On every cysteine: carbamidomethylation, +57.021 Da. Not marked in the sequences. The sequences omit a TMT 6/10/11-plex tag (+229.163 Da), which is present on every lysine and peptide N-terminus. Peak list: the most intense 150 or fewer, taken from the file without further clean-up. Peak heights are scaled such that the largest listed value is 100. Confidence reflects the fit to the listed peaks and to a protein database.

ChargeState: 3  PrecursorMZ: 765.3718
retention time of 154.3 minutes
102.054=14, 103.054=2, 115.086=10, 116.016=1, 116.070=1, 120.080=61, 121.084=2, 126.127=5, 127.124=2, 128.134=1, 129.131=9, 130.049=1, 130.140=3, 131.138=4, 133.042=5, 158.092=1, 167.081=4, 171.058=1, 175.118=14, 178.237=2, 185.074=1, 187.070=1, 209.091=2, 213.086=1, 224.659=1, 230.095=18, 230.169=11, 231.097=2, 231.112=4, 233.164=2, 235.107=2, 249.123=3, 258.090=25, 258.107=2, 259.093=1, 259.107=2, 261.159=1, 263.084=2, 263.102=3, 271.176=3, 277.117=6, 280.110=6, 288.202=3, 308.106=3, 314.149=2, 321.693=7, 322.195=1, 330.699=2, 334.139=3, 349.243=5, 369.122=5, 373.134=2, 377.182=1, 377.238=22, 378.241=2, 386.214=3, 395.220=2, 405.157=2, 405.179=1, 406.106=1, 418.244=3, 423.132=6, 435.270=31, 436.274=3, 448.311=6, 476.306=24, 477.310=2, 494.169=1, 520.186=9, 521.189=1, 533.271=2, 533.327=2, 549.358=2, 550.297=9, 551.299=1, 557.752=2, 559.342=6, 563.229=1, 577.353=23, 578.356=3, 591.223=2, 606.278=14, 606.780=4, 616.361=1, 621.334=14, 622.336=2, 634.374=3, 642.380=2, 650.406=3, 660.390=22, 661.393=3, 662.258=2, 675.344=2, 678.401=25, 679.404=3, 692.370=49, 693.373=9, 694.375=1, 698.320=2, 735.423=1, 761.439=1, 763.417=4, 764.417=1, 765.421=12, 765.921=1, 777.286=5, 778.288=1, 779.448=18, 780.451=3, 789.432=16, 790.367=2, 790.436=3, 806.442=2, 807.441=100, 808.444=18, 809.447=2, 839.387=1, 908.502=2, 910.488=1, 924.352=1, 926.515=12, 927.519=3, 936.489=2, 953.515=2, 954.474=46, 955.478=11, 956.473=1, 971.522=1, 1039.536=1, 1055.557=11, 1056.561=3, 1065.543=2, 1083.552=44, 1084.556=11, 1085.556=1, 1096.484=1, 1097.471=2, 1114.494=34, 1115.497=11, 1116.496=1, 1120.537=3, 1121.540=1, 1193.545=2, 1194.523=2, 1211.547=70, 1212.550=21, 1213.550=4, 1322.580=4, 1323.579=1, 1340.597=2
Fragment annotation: 807.441 [b5] | 1211.547 [y10] | 120.080 [F immonium] | 692.370 [y6] | 954.474 [y8] | 1083.552 [b7] | 1114.494 [y9] | 435.270 [y3] | 258.090 [PC internal] | 678.401 [b4] | 476.306 [b2] | 577.353 [b3] | 377.238 [b1] | 660.390 [b4-H2O] | 1212.550 [y10 M+1] | 230.095 [PC-CO internal] | 779.448 [a5] | 808.444 [b5 M+1] | 789.432 [b5-H2O] | 621.334 [y5] | 175.118 [y1] | 102.054 [E immonium] | 606.278 [y10++] | 1055.557 [a7] | 1084.556 [b7 M+1] | 955.478 [y8 M+1] | 230.169 [whole tag] | 1115.497 [y9 M+1] | 520.186 [PCFD internal] | 693.373 [y6 M+1] | 129.131 [tag reporter] | 550.297 [y4] | 277.117 [EF internal] | 559.342 [b3-H2O] | 448.311 [a2] | 280.110 [CF-CO internal] | 423.132 [CFD internal] | 349.243 [a1] | 133.042 [C(cam) immonium] | 126.127 [tag reporter] | 606.780 [y10++ M+1] | 131.138 [tag reporter] | 1322.580 [y11-H2O] | 1213.550 [y10 M+2] | 130.140 [tag reporter] | 780.451 [a5 M+1] | 650.406 [a4] | 679.404 [b4 M+1] | 436.274 [y3 M+1] | 790.436 [b5-H2O M+1] | 288.202 [y2] | 334.139 [FDA internal] | 249.123 [EF-CO internal] | 661.393 [b4-H2O M+1] | 271.176 [y2-NH3] | 1056.561 [a7 M+1] | 578.356 [b3 M+1] | 418.244 [y3-NH3] | 308.106 [CF internal] | 263.102 [FD internal] | 477.310 [b2 M+1] | 233.164 [FI-CO internal] | 258.107 [DAA internal] | 591.223 [PCFDA internal] | 121.084 [F immonium M+1] | 622.336 [y5 M+1] | 1194.523 [y10-NH3] | 557.752 [y9++] | 1097.471 [y9-NH3] | 127.124 [tag reporter] | 1340.597 [y11] | 231.097 [TE internal] | 405.157 [PCF internal] | 235.107 [FD-CO internal] | 533.271 [y4-NH3] | 1065.543 [b7-H2O] | 549.358 [a3] | 378.241 [b1 M+1] | 790.367 [y7-NH3] | 373.134 [DAAD internal] | 675.344 [y6-NH3] | 809.447 [b5 M+2] | 259.107 [EF-H2O internal] | 662.258 [PCFDAA internal] | 1193.545 [y10-H2O] | 213.086 [TE-H2O internal] | 259.093 [PC internal M+1] | 1085.556 [b7 M+2] | 956.473 [y8 M+2] | 551.299 [y4 M+1] | 158.092 [y1-NH3] | 494.169 [CFDA internal] | 1116.496 [y9 M+2] | 1323.579 [y11-H2O M+1] | 261.159 [FI internal] | 1096.484 [y9-H2O] | 187.070 [DA internal] | 521.189 [PCFD internal M+1] | 128.134 [tag reporter] | 694.375 [y6 M+2]
Shortlist:
1. FVTTEFEPCFDAADFIR (prob. 0.99)
Modifications: only the fixed ones
Chemical formula: C103[13C]4H153N22[15N]O31S
Calculated mass: 2293.0928 Da
Matched intensity: 89%
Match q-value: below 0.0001
Order taken from the database: F10-D11

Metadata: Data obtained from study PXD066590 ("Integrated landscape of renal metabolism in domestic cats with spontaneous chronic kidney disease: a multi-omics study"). Biological source: Felis catus. Experimental condition: material: kidney cortex. Cleavage enzyme: trypsin. Measured on Orbitrap Fusion Lumos.